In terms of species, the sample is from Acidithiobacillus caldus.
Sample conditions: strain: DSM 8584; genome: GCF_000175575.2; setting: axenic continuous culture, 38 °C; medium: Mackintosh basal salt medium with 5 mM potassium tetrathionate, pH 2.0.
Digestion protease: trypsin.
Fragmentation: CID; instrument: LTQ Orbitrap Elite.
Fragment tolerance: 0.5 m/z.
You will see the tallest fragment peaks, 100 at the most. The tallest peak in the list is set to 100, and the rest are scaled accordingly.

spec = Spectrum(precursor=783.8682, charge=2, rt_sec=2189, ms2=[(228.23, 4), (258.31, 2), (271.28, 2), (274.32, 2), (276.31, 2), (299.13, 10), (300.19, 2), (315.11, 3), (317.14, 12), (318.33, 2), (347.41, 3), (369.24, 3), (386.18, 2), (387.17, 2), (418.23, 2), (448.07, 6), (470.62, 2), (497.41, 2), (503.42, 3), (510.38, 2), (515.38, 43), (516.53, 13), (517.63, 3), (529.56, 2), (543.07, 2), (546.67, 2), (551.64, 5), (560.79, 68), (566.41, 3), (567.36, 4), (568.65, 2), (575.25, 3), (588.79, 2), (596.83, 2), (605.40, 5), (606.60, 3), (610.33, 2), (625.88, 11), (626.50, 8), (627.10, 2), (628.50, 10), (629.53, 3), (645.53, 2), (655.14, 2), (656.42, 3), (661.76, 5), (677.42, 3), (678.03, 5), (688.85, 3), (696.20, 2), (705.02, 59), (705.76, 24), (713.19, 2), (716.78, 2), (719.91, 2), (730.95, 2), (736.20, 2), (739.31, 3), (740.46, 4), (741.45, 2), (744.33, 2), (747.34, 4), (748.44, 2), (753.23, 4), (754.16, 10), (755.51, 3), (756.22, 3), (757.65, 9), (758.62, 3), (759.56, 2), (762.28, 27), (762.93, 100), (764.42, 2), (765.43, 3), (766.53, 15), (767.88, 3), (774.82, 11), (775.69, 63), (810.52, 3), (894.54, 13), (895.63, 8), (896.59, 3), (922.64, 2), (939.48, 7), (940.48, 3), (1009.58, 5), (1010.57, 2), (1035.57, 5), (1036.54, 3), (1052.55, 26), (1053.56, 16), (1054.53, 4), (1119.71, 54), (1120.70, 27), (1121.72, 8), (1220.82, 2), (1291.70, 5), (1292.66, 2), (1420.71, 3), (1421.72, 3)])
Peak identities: 347.41: y3, 515.38: y5, 628.50: y6, 757.65: y7, 894.54: y8, 1119.71: y10, 560.79: y10(2+), 625.88: y11(2+), 705.02: y13(2+), 317.14: b3, 810.52: b7, 939.48: b8, 1052.55: b9, 1291.70: b12, 1420.71: b13, 258.31: y2-H2O, 740.46: y7-NH3, 228.23: b2-H2O, 299.13: b3-H2O, 656.42: b6-NH3, 1035.57: b9-NH3, 774.82: prec-H2O(2+), 516.53: y5 iso1, 629.53: y6 iso1, 741.45: y7-NH3 iso1, 758.62: y7 iso1, 895.63: y8 iso1, 940.48: b8 iso1, 1036.54: b9-NH3 iso1, 1053.56: b9 iso1, 1120.70: y10 iso1, 1292.66: b12 iso1, 1421.72: b13 iso1
Candidate: (carb)-DSAMPQHEIPAAEK
Est. probability: 0.75
Neutral mass: 1565.722 Da